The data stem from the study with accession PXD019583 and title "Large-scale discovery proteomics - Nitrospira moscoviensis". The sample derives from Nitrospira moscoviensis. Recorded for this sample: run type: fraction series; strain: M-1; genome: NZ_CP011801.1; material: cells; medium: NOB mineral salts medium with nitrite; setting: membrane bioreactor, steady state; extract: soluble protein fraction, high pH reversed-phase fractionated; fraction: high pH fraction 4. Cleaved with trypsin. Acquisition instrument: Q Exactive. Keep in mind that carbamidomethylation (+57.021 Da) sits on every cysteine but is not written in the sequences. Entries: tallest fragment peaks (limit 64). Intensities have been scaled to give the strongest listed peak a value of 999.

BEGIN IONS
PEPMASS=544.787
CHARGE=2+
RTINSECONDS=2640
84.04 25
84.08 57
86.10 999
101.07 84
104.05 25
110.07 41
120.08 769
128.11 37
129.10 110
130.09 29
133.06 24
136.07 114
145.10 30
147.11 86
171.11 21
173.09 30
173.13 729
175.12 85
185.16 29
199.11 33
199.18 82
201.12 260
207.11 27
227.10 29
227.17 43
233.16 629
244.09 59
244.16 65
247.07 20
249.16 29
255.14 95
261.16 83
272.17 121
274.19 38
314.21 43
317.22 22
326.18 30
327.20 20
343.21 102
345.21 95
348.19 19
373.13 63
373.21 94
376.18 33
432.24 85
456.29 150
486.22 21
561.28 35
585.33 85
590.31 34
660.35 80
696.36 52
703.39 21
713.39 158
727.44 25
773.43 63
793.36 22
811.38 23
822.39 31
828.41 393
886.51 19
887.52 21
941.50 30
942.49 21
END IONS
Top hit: FIDQELAPR (confidence 0.99)
Mods: none | Molecular formula: C49H77N13O15 | Calculated monoisotopic mass: 1087.5662 Da | Share of listed intensity explained: 60% | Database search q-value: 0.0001 | Protein match: Putative Glycosyl hydrolase, family 13 (NITMOv2_1021, A0A0K2G926) | Residues whose order the peaks leave open: none
Peaks accounted for:
86.10 L/I immonium
120.08 F immonium
233.16 a2
828.41 y7
713.39 y6
456.29 y4
272.17 y2
343.21 y3
255.14 y2-NH3
175.12 y1
585.33 y5
101.07 Q immonium
261.16 b2
373.13 int. DQE
244.09 int. DQ
696.36 y6-NH3
376.18 b3
326.18 y3-NH3
941.50 y8
84.04 E-H2O immonium
811.38 y7-NH3
486.22 int. IDQE